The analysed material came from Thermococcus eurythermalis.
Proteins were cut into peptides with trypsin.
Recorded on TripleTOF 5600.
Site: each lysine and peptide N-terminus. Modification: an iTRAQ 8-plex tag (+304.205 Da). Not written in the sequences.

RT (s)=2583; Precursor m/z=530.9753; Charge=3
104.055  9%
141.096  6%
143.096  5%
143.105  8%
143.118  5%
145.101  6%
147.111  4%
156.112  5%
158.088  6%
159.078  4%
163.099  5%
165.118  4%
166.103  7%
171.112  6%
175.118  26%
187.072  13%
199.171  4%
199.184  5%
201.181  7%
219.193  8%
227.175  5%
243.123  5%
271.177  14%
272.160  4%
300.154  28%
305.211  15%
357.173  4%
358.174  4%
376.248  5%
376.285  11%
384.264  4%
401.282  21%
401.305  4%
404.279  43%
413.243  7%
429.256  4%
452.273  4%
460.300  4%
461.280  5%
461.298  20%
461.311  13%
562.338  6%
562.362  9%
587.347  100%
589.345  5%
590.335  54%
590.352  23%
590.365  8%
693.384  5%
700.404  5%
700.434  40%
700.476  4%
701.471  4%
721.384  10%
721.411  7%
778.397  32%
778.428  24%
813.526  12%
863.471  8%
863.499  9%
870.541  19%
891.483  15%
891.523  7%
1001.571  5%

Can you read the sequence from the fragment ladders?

Precursor m/z = 530.9753, charge = 3+, neutral mass = 1589.904 Da.

The y series is read from the C-terminus and starts from water plus a proton (19.018):
y1 175.118: +156.100 = R
y3 401.282: +226.164 = perhaps L/I + L/I
y 587.347: +186.065 = a gap consistent with W, or A + D, or E + G
y 700.434: +113.087 = L/I
y 813.526: +113.092 = L/I
y 870.541: +57.015 = G
y 1001.571: +131.030 = M
MH+ minus the last y ion: 589.34 = a gap consistent with E + R, or V + W, after taking off the terminal +304.21

In the b series, reading runs from the N-terminus and begins at a proton (1.007):
b1 404.279: +403.272 = V with the terminal +304.21
b2 461.298: +57.019 = G
b3 590.352: +129.054 = E
b4 721.384: +131.032 = M
b5 778.397: +57.013 = G
b6 891.483: +113.086 = L/I

Partial sequence: VGEMGLL<gap 186.065><gap 226.164>R. Each L may be isoleucine.

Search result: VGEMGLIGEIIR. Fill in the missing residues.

186.065: GE, 186.064 by calculation
226.164: II, 226.168 by calculation
Whole peptide: calculated 1589.912 Da, measured 1589.904.

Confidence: 99%
Peaks accounted for: {"104.055": "imm(M)", "143.118": "internal GL-CO", "171.112": "internal GL", "175.118": "y1", "227.175": "internal LI", "271.177": "y2-NH3", "300.154": "internal IGE", "305.211": "tag ion", "376.285": "a1", "384.264": "y3-NH3", "401.282": "y3", "404.279": "b1", "461.298": "b2", "562.338": "a3", "587.347": "y5", "590.352": "b3", "693.384": "a4", "700.434": "y6", "721.384": "b4", "778.397": "b5", "813.526": "y7", "870.541": "y8", "891.483": "b6", "1001.571": "y9"}